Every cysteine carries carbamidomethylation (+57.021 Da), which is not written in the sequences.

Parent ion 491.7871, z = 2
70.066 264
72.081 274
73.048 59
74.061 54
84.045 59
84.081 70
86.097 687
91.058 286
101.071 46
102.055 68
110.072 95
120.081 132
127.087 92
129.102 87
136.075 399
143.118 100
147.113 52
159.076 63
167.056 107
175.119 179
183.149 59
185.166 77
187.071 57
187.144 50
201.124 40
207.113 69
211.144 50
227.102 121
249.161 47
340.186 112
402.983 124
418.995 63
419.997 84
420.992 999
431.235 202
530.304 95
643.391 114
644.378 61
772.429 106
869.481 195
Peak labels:
m/z 70.066: P immonium
m/z 72.081: V immonium
m/z 84.045: E-H2O immonium
m/z 86.097: L/I immonium
m/z 102.055: E immonium
m/z 175.119: y1
m/z 183.149: a2
m/z 211.144: b2
m/z 340.186: b3
m/z 431.235: y5
m/z 530.304: y6
m/z 643.391: y7
m/z 772.429: y8
m/z 869.481: y9
Sequence: LPELVGAAGR, firm
Mods: none; Bond coverage: 6 of 9

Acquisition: Sample source (organism): Pseudomonas aeruginosa BWHPSA046. Sample conditions: strain: PAO1; material: total cell lysate; extract: streptavidin enrichment of desthiobiotin-clicked proteins. The proteins were cleaved with trypsin. The instrument used was Q Exactive Plus. The peak lists were processed by MaxQuant, which moves fragments of known charge to their 1+ m/z.